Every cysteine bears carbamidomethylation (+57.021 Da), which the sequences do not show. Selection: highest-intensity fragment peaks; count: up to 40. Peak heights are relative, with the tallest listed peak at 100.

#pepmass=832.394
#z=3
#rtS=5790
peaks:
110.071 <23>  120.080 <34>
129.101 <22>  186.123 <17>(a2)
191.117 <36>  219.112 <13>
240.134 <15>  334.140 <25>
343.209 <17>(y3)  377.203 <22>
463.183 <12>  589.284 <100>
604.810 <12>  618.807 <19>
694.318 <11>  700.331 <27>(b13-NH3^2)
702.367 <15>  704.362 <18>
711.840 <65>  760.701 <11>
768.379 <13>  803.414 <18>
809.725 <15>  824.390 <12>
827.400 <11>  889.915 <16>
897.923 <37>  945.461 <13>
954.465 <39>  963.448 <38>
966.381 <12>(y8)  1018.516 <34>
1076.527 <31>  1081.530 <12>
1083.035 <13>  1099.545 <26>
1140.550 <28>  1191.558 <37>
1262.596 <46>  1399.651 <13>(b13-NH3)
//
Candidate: NVMSELSGEKIDIIDYDDDPAR
Est. probability: 60%

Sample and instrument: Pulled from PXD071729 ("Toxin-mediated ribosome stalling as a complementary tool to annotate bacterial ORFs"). The analysed material came from Mycobacterium tuberculosis H37Rv. enzyme=trypsin. Instrument used: Orbitrap Eclipse.